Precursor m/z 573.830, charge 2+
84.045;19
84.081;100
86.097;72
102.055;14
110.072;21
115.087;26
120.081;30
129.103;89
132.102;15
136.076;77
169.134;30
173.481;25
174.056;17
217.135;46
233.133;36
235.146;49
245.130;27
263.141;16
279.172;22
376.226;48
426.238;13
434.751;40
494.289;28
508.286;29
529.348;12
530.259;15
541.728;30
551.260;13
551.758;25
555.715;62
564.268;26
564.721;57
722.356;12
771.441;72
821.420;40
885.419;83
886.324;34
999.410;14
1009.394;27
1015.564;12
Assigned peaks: 132.102: y1 +L, 279.172: y2 +F, 376.226: y3 +P, 771.441: b7, 434.751: b8²⁺ +P, 1015.564: b9 +F, 508.286: b9²⁺, 426.238: b8-NH3²⁺, 84.045: E-H2O immonium, 84.081: K-NH3 immonium, 86.097: L/I immonium, 102.055: E immonium, 120.081: F immonium
Match: KLKQSGEPFL (confidence 0.90)
Modifications: none
Molecular formula: C53H87N13O15
Calculated mass: 1145.6445 Da
Matched intensity: 34%
Bonds covered: 3 of 9
From protein: Lysine-specific demethylase 3B (KDM3B, Q7LBC6)
Order taken from the database: K1-E7

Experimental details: The material is from Homo sapiens. Recorded for this sample: run type: fraction series; strain: SK-N-MC expressing HLA-A*02:01; material: cells; health: Ewing sarcoma; treatment: interferon gamma; dose: 100 IU/mL; time: 24 h; extract: HLA class I peptides (bb7.2 immunoprecipitation); fraction: 10. No protease step here; the peptides were measured undigested. The mass spectrometer used was Orbitrap Fusion, with HCD as the fragmentation method.